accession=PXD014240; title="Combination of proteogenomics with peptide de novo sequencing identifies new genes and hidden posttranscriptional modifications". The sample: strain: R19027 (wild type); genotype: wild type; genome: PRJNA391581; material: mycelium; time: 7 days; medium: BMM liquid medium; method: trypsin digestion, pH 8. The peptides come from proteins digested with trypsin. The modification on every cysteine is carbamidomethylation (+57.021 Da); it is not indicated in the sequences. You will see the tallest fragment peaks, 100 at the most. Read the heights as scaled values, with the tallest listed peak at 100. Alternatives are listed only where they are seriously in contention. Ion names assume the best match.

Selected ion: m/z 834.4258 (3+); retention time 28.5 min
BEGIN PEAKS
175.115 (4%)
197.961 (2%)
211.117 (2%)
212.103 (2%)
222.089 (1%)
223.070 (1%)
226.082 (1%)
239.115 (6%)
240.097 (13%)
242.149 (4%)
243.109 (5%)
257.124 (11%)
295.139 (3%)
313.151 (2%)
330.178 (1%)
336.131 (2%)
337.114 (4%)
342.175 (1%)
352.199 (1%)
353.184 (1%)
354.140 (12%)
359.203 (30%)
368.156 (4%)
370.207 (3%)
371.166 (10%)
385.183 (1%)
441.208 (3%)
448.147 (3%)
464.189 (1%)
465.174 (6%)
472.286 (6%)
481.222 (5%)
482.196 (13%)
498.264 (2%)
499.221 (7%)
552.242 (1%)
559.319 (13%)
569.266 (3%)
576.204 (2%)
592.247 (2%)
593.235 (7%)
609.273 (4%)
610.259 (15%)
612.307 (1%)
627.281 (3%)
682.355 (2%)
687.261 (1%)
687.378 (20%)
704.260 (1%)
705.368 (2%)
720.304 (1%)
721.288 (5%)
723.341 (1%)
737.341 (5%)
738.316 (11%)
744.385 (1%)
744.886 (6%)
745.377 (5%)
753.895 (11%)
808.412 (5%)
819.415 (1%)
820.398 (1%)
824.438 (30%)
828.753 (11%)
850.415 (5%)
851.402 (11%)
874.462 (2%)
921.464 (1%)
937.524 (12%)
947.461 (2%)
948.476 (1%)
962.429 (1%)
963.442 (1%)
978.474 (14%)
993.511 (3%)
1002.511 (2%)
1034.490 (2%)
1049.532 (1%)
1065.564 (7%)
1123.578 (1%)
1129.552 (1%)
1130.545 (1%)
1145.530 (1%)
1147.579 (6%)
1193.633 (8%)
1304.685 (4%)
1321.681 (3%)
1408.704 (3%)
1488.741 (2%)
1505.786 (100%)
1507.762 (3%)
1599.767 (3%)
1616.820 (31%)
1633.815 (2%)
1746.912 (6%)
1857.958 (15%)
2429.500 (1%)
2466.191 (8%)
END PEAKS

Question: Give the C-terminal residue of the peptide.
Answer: It is arginine (R).

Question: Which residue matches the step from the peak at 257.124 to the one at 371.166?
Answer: Delta = 114.042; match: asparagine (N) (residue mass 114.043).

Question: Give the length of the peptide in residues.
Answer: Residues: 21.

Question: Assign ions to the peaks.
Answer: y3 at 359.203, y4 at 472.286, y5 at 559.319, y6 at 687.378, y7 at 824.438, y8 at 937.524, y9 at 1065.564, y10 at 1193.633, y11 at 1321.681, y12 at 1408.704, y13 at 1505.786, y14 at 1633.815, y15 at 1746.912, b2 at 257.124, b3 at 371.166, b4 at 499.221, b5 at 627.281, y3-NH3 at 342.175, y11-NH3 at 1304.685, y13-NH3 at 1488.741, y13-H2O++ at 744.385, y13-NH3++ at 744.886, y14-NH3 at 1616.820, y14-H2O++ at 808.412, y16-NH3 at 1857.958, y17-NH3++ at 993.511, b2-H2O at 239.115, b2-NH3 at 240.097, b3-NH3 at 354.140, b4-H2O at 481.222, b4-NH3 at 482.196, b5-H2O at 609.273, b5-NH3 at 610.259, b6-H2O at 737.341, b6-NH3 at 738.316, b7-H2O at 850.415, b7-NH3 at 851.402, b8-H2O at 978.474, prec-NH3+++ at 828.753, QL internal at 242.149, QN internal at 243.109, QPS-H2O internal at 295.139, QPS internal at 313.151, QQL internal at 370.207, QQQ internal at 385.183, QPSQ internal at 441.208, QQQL internal at 498.264, PSQQQ internal at 569.266

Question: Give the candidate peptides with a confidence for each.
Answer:
* QQNQQQLQPSQQQLHQSLPSR, 99%

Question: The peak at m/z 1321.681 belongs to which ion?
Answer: The ion y11 accounts for m/z 1321.681: the last 11 residues (QQQLHQSLPSR), charge 1+.